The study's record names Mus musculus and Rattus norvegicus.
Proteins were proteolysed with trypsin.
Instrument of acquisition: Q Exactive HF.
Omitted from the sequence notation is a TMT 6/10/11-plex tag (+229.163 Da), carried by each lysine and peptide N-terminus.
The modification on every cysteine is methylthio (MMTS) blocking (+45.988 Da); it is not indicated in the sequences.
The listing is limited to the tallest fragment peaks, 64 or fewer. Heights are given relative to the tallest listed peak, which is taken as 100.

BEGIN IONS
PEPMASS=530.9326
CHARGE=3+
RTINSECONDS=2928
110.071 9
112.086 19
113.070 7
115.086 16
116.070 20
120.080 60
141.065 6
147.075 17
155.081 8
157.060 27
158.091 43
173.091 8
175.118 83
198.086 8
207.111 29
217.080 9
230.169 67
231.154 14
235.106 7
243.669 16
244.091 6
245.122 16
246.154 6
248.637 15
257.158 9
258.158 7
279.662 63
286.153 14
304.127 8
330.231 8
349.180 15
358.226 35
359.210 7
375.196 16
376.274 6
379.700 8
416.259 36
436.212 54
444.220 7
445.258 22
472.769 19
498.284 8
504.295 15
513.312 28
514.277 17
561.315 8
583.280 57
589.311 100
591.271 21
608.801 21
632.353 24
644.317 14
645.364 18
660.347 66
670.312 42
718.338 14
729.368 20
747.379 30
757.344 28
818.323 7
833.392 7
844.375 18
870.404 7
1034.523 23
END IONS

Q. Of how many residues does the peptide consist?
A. It contains 11 residues.

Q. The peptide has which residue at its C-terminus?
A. The residue is arginine (R).

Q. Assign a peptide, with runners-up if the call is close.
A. ERNEELSEAER
Assignment confidence: 99%

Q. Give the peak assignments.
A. 175.118: y_1, 375.196: y_3, 591.271: y_5, 833.392: y_7, 359.210: b_1, 258.158: b_2^2, 379.700: b_4^2, 444.220: b_5^2, 608.801: b_8^2, 644.317: b_9^2, 158.091: y_1-NH3, 498.284: b_2-NH3, 870.404: b_5-NH3, 112.086: imm(R-NH3), 230.169: cleaved tag

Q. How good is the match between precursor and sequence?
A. Compared with the calculated m/z (530.9355), the error amounts to -5.6 ppm.

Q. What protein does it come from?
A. Cytoglobin (Cygb, Q921A4, Rattus norvegicus), residues 14 to 24.

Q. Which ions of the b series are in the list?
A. b1, b2, b4, b5, b8 and b9.